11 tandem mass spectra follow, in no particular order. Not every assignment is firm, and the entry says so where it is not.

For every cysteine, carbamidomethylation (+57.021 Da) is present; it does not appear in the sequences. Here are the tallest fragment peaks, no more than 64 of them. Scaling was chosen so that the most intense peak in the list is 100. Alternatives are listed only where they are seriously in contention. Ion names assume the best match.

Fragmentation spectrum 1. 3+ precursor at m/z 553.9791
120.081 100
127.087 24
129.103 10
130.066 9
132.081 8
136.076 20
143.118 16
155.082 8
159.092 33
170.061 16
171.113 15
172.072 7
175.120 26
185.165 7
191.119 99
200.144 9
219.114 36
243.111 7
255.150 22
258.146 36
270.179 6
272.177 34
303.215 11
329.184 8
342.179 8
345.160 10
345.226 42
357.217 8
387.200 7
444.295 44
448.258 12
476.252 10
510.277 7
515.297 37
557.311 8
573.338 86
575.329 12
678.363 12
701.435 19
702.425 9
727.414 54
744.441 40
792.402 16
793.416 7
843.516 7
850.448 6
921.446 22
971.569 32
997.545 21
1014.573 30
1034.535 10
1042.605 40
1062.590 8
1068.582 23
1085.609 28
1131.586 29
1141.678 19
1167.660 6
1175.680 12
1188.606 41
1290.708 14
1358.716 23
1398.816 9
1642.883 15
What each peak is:
- 175.120: y1 +R
- 345.226: y3 +GI
- 444.295: y4 +V
- 573.338: y5 +E
- 744.441: y6 +K(carb)
- 843.516: y7 +V
- 1014.573: y9 +GN
- 1085.609: y10 +A
- 219.114: b2 +AF
- 476.252: b5 +SGI
- 727.414: y6-17
- 997.545: y9-17
- 1068.582: y10-17
- 1167.660: y11-17
- 345.160: b4-18
- 557.311: b6-18
- 191.119: a2
- 448.258: a5
- 143.118: int GI-28
- 171.113: int GI
- 172.072: int GN
- 243.111: int AGN
- 258.146: int SGI
- 342.179: int VAGN
- 357.217: int SGIV
- 120.081: imm(F)
Candidate sequences:
- AFSGIVAGNVK(carb)EVGIR | 90%
Formula: C73H122N22O22
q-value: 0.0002
Residues whose order the peaks leave open: A1-F2, S3-I5, G8-N9, G14-I15

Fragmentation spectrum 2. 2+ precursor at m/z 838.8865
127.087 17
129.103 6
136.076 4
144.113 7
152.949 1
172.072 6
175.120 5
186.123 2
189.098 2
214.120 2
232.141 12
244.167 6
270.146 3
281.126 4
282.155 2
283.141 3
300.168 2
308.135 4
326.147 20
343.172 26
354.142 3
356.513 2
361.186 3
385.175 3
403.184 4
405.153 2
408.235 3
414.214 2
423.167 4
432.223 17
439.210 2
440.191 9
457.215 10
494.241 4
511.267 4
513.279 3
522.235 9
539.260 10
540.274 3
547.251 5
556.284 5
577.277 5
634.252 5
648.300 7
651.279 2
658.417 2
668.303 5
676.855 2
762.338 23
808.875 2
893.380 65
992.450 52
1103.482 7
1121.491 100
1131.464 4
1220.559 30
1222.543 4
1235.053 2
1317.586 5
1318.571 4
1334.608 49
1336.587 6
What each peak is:
- 175.120: y1 +R
- 232.141: y2 +G
- 361.186: y3 +E
- 432.223: y4 +A
- 547.251: y5 +D
- 648.300: y6 +T
- 762.338: y7 +N
- 893.380: y8 +M
- 992.450: y9 +V
- 1121.491: y10 +E
- 1220.559: y11 +V
- 1334.608: y12 +N
- 172.072: b2 +NG
- 343.172: b3 +K(carb)
- 457.215: b4 +N
- 556.284: b5 +V
- 414.214: y4-18
- 1103.482: y10-18
- 1317.586: y12-17
- 326.147: b3-17
- 439.210: b4-18
- 440.191: b4-17
- 539.260: b5-17
- 668.303: b6-17
- 186.123: int NV-28
- 214.120: int NV
Candidate sequences:
- NGK(carb)NVEVMNTDAEGR | 90%
Formula: C65H109N23O27S
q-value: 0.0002
Source protein: Peptidase B (pepB, A0A427KIS4)
Residues whose order the peaks leave open: N1-G2

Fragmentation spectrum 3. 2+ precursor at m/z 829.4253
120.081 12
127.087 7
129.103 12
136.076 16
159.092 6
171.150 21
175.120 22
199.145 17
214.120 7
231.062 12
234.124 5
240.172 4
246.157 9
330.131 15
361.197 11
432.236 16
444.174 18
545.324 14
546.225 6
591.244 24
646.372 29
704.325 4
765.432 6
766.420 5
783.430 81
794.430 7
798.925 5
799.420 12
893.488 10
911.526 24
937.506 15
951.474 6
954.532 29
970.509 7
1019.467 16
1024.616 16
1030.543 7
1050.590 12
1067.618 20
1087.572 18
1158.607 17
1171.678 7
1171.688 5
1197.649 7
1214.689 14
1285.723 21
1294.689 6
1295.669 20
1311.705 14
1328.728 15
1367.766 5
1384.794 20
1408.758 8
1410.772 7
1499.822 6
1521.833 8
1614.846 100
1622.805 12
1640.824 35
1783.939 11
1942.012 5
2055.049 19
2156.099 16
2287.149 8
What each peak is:
- 175.120: y1 +R
- 361.197: y2 +W
- 432.236: y3 +A
- 545.324: y4 +L
- 646.372: y5 +T
- 783.430: y6 +H
- 954.532: y7 +K(carb)
- 1067.618: y8 +L
- 1214.689: y9 +F
- 1328.728: y10 +N
- 231.062: b2 +DD
- 330.131: b3 +V
- 444.174: b4 +N
- 591.244: b5 +F
- 704.325: b6 +L
- 937.506: y7-17
- 1050.590: y8-17
- 1197.649: y9-17
- 1311.705: y10-17
- 1410.772: y11-17
- 214.120: int VN
- 120.081: imm(F)
- 159.092: imm(W)
Candidate sequences:
- DDVNFLK(carb)HTLAWR | 90%
Formula: C75H112N22O21
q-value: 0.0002
Residues whose order the peaks leave open: none

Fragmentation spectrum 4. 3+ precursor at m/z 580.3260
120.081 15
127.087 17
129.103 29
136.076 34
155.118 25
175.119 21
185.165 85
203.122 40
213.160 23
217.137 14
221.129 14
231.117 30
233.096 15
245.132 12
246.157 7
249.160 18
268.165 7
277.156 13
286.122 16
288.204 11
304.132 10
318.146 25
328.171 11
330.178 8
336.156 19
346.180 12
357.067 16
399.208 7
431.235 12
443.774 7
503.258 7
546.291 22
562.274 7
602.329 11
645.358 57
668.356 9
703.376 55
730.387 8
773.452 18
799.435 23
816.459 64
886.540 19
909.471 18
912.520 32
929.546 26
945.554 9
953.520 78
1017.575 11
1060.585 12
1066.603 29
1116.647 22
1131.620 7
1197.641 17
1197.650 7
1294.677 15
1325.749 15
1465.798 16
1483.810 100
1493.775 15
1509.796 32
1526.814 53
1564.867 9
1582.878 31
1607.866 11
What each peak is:
- 175.119: y1 +R
- 246.157: y2 +A
- 503.258: y4 +EQ
- 602.329: y5 +V
- 703.376: y6 +T
- 816.459: y7 +L
- 953.520: y8 +H
- 1066.603: y9 +L
- 1197.641: y10 +M
- 1526.814: y13 +GTK(carb)
- 213.160: b2 +IV
- 1564.867: b14
- 799.435: y7-17
- 1509.796: y13-17
- 1607.866: y14-18
- 185.165: a2
- 330.178: int GTK(carb)
Candidate sequences:
- IVGTK(carb)MLHLTVEQAR | 85%
Formula: C75H131N23O22S
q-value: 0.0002
Source protein: Nucleoside diphosphate kinase (ndk, A0A4Q2ECW4)
Residues whose order the peaks leave open: I1-V2, G3-K5, E12-Q13

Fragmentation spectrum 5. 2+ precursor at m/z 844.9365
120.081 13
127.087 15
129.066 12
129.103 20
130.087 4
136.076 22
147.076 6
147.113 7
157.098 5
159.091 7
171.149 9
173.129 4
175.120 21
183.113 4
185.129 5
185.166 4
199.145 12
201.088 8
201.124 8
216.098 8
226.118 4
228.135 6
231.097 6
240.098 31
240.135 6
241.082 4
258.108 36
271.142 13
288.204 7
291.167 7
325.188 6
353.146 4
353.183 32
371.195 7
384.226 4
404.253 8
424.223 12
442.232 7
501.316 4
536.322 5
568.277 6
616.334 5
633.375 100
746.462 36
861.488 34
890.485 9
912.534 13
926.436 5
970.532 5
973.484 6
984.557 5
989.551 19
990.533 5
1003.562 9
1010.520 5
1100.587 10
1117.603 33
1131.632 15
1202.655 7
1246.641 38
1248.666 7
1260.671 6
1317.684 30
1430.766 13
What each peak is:
- 175.120: y1 +R
- 288.204: y2 +L
- 536.322: y4 +TF
- 633.375: y5 +P
- 746.462: y6 +I
- 861.488: y7 +D
- 989.551: y8 +Q
- 1117.603: y9 +Q
- 1246.641: y10 +E
- 1317.684: y11 +A
- 1430.766: y12 +L
- 258.108: b2 +EQ
- 371.195: b3 +L
- 442.232: b4 +A
- 1100.587: y9-17
- 240.098: b2-18
- 241.082: b2-17
- 353.183: b3-18
- 424.223: b4-18
- 185.129: int LA
- 201.088: int AE
- 120.081: imm(F)
Candidate sequences:
- EQLAEQQDIPTFLR isolated at M+1 | 99%
Formula: C74H118N20O25
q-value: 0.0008
Residues whose order the peaks leave open: E1-Q2, T11-F12

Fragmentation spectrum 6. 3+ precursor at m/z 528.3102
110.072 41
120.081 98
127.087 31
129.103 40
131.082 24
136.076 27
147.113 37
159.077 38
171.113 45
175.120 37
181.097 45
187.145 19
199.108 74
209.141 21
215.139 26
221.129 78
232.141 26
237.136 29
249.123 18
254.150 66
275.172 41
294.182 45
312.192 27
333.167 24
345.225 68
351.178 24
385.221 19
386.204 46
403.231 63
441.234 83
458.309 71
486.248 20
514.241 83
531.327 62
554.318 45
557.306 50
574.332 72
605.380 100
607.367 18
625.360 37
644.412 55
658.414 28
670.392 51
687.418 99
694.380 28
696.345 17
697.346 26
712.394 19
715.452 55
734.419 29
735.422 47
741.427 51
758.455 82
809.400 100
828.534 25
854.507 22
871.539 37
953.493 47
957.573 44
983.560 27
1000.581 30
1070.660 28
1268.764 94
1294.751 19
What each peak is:
- 147.113: y1 +K
- 275.172: y3 +GA
- 403.231: y4 +Q
- 574.332: y5 +K(carb)
- 687.418: y6 +L
- 758.455: y7 +A
- 871.539: y8 +L
- 1000.581: y9 +E
- 159.077: b2 +AS
- 712.394: b7
- 129.103: y1-18
- 385.221: y4-18
- 386.204: y4-17
- 557.306: y5-17
- 670.392: y6-17
- 741.427: y7-17
- 854.507: y8-17
- 983.560: y9-17
- 1294.751: y12-17
- 254.150: b3-18
- 694.380: b7-18
- 131.082: a2
- 294.182: int LPT-18
- 312.192: int LPT
- 441.234: int PTIE
- 554.318: int PTIEL
- 625.360: int PTIELA
Candidate sequences:
- ASLPTIELALK(carb)QGAK | 90%
Formula: C70H123N19O22
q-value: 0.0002
Source protein: Phosphoglycerate kinase (pgk, A0A6S5JWX2)
Residues whose order the peaks leave open: A1-S2, L3-I6, G13-A14

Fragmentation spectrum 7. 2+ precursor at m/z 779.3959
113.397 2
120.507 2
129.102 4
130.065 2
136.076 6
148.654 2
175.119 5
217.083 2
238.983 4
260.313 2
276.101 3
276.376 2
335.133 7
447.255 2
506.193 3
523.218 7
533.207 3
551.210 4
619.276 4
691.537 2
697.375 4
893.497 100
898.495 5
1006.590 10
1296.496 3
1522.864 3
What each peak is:
- 175.119: y1 +R
- 697.375: y6
- 893.497: y8 +PV
- 447.255: y8(2+)
- 1006.590: y9 +I
- 217.083: b2 +SE
- 551.210: b5 +NGY
- 523.218: a5
- 335.133: int NGY
- 136.076: imm(Y)
Candidate sequences:
- SENGYIPVSGHLQR isolated at M+1 | 90%
Formula: C67H105N21O22
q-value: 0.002
Residues whose order the peaks leave open: S1-E2, N3-Y5, P7-V8, S9-Q13

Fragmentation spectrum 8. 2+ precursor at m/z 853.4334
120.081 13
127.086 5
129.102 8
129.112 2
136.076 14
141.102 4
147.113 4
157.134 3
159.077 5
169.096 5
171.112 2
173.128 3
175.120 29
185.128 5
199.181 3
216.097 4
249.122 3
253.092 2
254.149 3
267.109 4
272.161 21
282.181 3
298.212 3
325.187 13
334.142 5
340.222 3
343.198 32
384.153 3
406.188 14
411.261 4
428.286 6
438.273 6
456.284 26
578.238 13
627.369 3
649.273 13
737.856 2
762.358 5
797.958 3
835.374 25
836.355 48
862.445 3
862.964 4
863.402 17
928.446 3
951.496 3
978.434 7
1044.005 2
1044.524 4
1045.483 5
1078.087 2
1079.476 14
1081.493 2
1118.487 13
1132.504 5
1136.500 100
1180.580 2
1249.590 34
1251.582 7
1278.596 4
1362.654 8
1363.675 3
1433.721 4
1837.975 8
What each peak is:
- 175.120: y1 +R
- 406.188: y3 +AC
- 578.238: y5 +GD
- 649.273: y6 +A
- 762.358: y7 +L
- 863.402: y8 +T
- 978.434: y9 +D
- 1079.476: y10 +T
- 1136.500: y11 +G
- 1249.590: y12 +I
- 1362.654: y13 +L
- 1433.721: y14 +A
- 159.077: b2 +SA
- 272.161: b3 +L
- 343.198: b4 +A
- 456.284: b5 +L
- 1118.487: y11-18
- 254.149: b3-18
- 325.187: b4-18
- 438.273: b5-18
- 428.286: a5
- 157.134: int AL-28
- 171.112: int IG
- 185.128: int AL
- 298.212: int LAL
Candidate sequences:
- SALALIGTDTLAGDACR isolated at M+1 | 99%
Formula: C70H121N21O26S
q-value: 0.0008
Source protein: Phosphoenolpyruvate--protein phosphotransferase (ptsP, A0AAW6S5H9)
Residues whose order the peaks leave open: S1-A2, G13-D14, A15-C16

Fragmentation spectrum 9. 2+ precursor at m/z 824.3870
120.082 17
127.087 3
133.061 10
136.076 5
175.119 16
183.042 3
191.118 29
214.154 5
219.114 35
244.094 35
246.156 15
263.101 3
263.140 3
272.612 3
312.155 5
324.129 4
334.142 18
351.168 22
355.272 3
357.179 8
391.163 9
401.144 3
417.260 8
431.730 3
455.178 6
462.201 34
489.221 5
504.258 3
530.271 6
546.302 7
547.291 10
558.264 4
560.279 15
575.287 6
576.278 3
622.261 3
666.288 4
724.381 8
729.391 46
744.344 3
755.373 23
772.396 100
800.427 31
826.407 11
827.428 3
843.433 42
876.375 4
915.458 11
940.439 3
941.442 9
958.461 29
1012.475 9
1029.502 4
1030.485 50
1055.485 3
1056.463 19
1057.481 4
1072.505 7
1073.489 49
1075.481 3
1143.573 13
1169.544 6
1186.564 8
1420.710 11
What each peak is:
- 958.461: y9
- 1186.564: y11 +ID
- 391.163: b4
- 462.201: b5 +A
- 575.287: b6 +I
- 1073.489: b10
- 940.439: y9-18
- 1055.485: y10-18
- 547.291: a6
- 120.082: imm(F)
Candidate sequences:
- AGFDAIDVHM(ox)SDLLAG | 70%

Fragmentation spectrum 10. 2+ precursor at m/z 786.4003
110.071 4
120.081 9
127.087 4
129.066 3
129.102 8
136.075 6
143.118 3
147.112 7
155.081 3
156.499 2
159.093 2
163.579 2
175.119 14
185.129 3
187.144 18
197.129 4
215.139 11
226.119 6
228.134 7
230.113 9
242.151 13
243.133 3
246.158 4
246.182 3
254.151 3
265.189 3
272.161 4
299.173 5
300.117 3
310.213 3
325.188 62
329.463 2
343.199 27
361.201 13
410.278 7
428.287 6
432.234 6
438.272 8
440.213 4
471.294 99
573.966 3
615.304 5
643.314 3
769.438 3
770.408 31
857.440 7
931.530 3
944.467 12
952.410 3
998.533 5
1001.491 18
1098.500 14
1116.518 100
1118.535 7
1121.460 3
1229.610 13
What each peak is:
- 147.112: y1 +K
- 246.182: y2 +V
- 471.294: y4 +PQ
- 770.408: y7 +PSD
- 857.440: y8 +S
- 944.467: y9 +S
- 1001.491: y10 +G
- 1116.518: y11 +N(deam)
- 1229.610: y12 +I
- 615.304: y12(2+)
- 129.066: b2 +AG
- 242.151: b3 +I
- 343.199: b4 +T
- 129.102: y1-18
- 1098.500: y11-18
- 325.188: b4-18
- 438.272: b5-18
- 187.144: int IT-28
- 197.129: int IT-18
- 215.139: int IT
- 226.119: int PQ
- 228.134: int QV
- 254.151: int GIT-18
- 272.161: int GIT
- 300.117: int PSD
- 440.213: int DPQV
Candidate sequences:
- AGITIN(deam)GSSPSDPQVK | 90%
Formula: C66H110N18O26
Residues whose order the peaks leave open: A1-G2, P10-D12, P13-Q14

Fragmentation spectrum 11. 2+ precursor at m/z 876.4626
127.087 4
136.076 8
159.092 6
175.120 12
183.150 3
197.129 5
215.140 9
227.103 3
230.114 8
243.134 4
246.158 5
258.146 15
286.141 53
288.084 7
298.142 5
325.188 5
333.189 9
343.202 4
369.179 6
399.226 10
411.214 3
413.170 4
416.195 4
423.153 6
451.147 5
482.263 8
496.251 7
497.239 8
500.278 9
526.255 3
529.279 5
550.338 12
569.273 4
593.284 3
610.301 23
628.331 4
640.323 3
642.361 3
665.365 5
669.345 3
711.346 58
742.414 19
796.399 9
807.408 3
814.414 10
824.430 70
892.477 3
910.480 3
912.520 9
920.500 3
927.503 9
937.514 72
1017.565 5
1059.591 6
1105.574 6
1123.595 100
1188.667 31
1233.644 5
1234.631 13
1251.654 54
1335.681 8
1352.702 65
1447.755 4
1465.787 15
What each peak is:
- 175.120: y1 +R
- 246.158: y2 +A
- 333.189: y3 +S
- 496.251: y4 +Y
- 610.301: y5 +N
- 711.346: y6 +T
- 824.430: y7 +L
- 937.514: y8 +L
- 1123.595: y9 +W
- 1251.654: y10 +Q
- 1352.702: y11 +T
- 1465.787: y12 +L
- 286.141: b3 +DGI
- 399.226: b4 +L
- 500.278: b5 +T
- 628.331: b6 +Q
- 814.414: b7 +W
- 927.503: b8 +L
- 807.408: y7-17
- 1233.644: y10-18
- 1234.631: y10-17
- 1335.681: y11-17
- 482.263: b5-18
- 796.399: b7-18
- 910.480: b8-17
- 258.146: a3
- 197.129: int LT-18
- 215.140: int LT
- 230.114: int TQ
- 325.188: int LTQ-18
- 343.202: int LTQ
- 416.195: int TQW
- 529.279: int LTQW
- 136.076: imm(Y)
- 159.092: imm(W)
Candidate sequences:
- DGILTQWLLTNYSAR isolated at M+1 | 99%
Formula: C79H123N21O24
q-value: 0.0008
Residues whose order the peaks leave open: D1-I3

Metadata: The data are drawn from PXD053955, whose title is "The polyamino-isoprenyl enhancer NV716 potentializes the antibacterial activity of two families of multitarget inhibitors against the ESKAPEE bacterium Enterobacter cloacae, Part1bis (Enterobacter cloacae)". This one is from Enterobacter cloacae. The proteins were cleaved with trypsin. The instrument in this experiment was Q Exactive Plus. Note that fragments of known charge are reported as if singly charged.